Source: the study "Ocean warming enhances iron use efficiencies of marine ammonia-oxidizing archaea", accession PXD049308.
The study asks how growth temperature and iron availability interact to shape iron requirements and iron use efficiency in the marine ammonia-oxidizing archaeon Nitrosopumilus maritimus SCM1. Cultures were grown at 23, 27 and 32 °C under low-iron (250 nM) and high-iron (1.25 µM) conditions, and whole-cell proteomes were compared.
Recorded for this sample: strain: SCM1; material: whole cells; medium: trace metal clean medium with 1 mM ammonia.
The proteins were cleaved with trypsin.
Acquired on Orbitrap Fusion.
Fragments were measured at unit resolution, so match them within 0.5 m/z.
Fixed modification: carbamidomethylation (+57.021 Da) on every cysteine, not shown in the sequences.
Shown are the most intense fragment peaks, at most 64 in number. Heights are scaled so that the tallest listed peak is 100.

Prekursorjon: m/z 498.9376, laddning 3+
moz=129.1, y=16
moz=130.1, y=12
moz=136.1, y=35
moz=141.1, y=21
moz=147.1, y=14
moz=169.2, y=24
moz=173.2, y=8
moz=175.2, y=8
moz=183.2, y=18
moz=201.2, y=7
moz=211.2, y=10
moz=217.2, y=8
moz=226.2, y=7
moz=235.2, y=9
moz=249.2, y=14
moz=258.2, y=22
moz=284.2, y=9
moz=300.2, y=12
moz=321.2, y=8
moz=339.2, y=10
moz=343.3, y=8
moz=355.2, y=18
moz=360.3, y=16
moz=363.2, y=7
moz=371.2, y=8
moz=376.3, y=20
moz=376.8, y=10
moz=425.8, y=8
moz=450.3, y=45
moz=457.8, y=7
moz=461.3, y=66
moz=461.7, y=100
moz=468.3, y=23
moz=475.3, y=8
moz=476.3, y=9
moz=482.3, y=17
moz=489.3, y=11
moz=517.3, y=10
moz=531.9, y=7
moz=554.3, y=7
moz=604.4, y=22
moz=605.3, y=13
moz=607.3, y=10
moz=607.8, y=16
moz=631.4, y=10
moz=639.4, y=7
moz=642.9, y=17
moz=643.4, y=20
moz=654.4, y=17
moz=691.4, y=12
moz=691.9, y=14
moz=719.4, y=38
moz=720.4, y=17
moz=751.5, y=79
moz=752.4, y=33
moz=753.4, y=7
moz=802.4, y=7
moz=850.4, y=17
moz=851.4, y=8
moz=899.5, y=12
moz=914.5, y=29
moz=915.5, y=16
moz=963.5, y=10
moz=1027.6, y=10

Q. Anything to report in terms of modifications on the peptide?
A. Modifications to report: none.

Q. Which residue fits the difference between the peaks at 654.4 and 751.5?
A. The distance between the peaks is 97.1, which fits the residue mass of proline (P), 97.1.

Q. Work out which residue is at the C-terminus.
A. Residue: lysine (K).

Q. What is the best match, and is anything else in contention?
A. LPAGEIYPHQIEK
Probability: 0.99
Could also be: none

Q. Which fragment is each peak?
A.
mz,ion
147.1,y1+
517.3,y4+
654.4,y5+
751.5,y6+
376.3,y6++
914.5,y7+
457.8,y7++
1027.6,y8+
343.3,y8+++
607.3,y10++
642.9,y11++
691.4,y12++
461.7,y12+++
211.2,b2+
339.2,b4+
468.3,b5+
129.1,y1-H2O+
258.2,y2-H2O+
371.2,y3-H2O+
321.2,b4-H2O+
450.3,b5-H2O+
183.2,a2+
136.1,immonium Y
752.4,y6+ isotope
915.5,y7+ isotope

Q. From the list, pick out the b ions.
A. b2, b4 and b5.

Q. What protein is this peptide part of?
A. Sulfite reductase (Ferredoxin) (Nmar_0679, A9A486), residues 71 to 83.